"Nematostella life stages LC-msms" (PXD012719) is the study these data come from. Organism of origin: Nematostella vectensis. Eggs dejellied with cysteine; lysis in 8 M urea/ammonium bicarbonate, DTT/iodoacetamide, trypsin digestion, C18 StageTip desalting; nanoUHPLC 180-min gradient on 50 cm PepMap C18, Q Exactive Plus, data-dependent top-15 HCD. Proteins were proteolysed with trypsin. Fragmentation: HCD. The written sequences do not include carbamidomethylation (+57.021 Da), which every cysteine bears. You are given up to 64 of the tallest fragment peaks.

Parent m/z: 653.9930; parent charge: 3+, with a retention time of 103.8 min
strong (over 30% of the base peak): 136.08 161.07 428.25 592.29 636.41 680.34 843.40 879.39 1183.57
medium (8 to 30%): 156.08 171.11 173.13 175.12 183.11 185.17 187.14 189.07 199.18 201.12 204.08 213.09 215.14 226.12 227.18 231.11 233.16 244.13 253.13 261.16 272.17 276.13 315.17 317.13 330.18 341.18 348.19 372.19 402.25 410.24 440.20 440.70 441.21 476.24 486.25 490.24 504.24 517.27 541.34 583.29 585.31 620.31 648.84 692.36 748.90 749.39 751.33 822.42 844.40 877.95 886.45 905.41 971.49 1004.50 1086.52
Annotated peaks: imm. Y (136.08), a2 (161.07), int(LS-CO) (173.13), y1 (175.12), int(LS-H2O) (183.11), b2 (189.07), int(LS) (201.12), int(PD) (213.09), int(FL-CO) (233.16), int(DK) (244.13), int(FL) (261.16), int(QF) (276.13), b3 (317.13), int(FLS-H2O) (330.18), int(PDK) (341.18), int(FLS) (348.19), y3 (402.25), y7++ (486.25), int(PDKY) (504.24), y4 (517.27), y9-H2O++ (583.29), y9++ (592.29), y5 (680.34), y12++ (748.90), y12++ iso1 (749.39), y13++ (822.42), y6 (843.40), y14-NH3++ (877.95), y14++ (886.45), y7 (971.49), y8 (1086.52), y9 (1183.57)
ID: GMQFLSIPDKYYDNLR
Conf.: 0.99
Molecular formula: C89H134N22O26S
Theoretical neutral mass: 1958.9560 Da
Share of listed intensity explained: 58%
Backbone bonds with an ion: 11 of 15
Source protein: HNF-HNF class homeobox protein (Q0ZRG4)
Residues: 777-792
Taxon: Nematostella vectensis
Precursor neutral mass: 1958.957 Da